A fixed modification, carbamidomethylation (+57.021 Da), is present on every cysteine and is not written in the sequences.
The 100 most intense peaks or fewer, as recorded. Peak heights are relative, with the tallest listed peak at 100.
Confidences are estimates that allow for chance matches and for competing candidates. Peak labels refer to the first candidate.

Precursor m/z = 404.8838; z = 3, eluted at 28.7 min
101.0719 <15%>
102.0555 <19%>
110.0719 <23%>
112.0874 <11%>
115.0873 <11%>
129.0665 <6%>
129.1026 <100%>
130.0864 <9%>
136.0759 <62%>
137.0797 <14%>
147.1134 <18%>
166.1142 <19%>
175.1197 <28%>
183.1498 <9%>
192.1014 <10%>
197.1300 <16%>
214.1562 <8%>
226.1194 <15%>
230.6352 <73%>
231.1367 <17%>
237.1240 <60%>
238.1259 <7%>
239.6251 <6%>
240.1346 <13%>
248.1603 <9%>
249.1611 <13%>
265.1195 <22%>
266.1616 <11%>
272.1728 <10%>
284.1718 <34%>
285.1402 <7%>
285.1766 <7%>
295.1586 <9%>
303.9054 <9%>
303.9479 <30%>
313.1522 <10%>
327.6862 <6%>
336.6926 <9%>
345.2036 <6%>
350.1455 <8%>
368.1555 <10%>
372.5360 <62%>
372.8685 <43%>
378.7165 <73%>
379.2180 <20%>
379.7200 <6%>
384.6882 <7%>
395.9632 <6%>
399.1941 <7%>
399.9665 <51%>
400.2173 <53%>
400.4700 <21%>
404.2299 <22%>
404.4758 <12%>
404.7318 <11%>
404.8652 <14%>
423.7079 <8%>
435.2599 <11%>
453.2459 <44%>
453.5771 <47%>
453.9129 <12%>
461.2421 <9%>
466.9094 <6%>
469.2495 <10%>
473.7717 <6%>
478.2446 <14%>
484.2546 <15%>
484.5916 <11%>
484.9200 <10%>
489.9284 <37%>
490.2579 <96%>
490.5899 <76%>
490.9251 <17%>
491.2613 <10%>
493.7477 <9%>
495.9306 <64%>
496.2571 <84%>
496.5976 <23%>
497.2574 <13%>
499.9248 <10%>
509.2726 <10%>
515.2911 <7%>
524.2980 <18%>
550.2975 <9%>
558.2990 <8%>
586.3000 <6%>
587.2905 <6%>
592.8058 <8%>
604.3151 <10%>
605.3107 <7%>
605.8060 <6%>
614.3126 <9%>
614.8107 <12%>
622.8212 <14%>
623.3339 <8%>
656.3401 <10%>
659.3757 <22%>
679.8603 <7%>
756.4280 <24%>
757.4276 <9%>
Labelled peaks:
147.11  y(1)
284.17  y(2)
399.19  y(3)
496.26  y(4)
461.24  y(8)²⁺
604.32  b(5)
129.10  y(1)-H2O
130.09  y(1)-NH3
266.16  y(2)-H2O
478.24  y(4)-H2O
239.63  y(4)-H2O²⁺
586.30  b(5)-H2O
587.29  b(5)-NH3
101.07  immonium Q
110.07  immonium H
136.08  immonium Y
137.08  immonium Y M+1
285.18  y(2) M+1
497.26  y(4) M+1
What it could be:
1. YKPQSLPDHK | 99%
Modified residues: none; Elemental formula: C55H85N15O16; Calculated monoisotopic mass: 1211.6299 Da; Precursor error: -0.2 ppm; Bond coverage: 6 of 9; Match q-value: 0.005; Source protein: Tissue alpha-L-fucosidase (Fuca1, Q99LJ1); Protein positions: 269-278; Measured neutral mass: 1211.630 Da; Residues the ladder does not order: Y1-K2, P3-S5

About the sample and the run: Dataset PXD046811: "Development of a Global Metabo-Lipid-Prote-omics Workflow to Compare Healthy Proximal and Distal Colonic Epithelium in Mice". The sample is from Mus musculus. Conditions of this sample: genotype: wild type; health: healthy. The proteins underwent trypsin digestion. Setup: Q Exactive HF-X, HCD.